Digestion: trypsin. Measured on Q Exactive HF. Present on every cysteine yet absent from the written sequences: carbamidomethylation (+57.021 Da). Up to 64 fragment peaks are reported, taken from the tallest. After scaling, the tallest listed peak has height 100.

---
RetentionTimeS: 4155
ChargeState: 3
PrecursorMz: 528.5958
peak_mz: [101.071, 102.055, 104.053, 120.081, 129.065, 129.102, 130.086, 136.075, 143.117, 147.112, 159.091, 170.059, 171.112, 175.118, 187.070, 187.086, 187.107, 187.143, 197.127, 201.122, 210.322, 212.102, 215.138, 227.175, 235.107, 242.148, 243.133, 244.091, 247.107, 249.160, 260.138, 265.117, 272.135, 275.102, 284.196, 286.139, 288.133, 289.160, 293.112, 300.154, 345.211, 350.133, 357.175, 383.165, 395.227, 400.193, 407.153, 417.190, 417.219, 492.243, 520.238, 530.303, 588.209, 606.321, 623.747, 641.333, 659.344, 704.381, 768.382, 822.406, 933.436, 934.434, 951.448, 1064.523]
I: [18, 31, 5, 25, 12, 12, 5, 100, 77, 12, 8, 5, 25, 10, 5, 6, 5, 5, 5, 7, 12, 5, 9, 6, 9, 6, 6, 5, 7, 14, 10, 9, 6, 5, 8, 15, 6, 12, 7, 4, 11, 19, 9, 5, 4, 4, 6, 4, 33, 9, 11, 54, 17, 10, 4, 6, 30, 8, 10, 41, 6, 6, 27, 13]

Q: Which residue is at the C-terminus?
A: Arginine, i.e. R.

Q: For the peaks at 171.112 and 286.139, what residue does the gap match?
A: Observed difference: 115.027. Matching residue: aspartate (D). Residue mass: 115.027.

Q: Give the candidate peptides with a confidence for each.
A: GLDAYIEYELQNR (near certain)

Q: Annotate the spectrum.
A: 175.12 = y1 +R, 289.16 = y2 +N, 417.22 = y3 +Q, 530.30 = y4 +L, 659.34 = y5 +E, 822.41 = y6 +Y, 951.45 = y7 +E, 1064.52 = y8 +I, 171.11 = b2 +GL, 286.14 = b3 +D, 357.18 = b4 +A, 520.24 = b5 +Y, 272.14 = y2-NH3, 400.19 = y3-NH3, 641.33 = y5-H2O, 933.44 = y7-H2O, 143.12 = a2, 492.24 = a5, 187.07 = internal-DA, 215.14 = internal-IE-CO, 235.11 = internal-AY, 242.15 = internal-LQ, 243.13 = internal-IE, 265.12 = internal-EY-CO, 275.10 = internal-EY-H2O, 293.11 = internal-EY, 300.15 = internal-LDA, 350.13 = internal-DAY, 101.07 = imm(Q), 102.06 = imm(E), 136.08 = imm(Y), 934.43 = y7-H2O isotope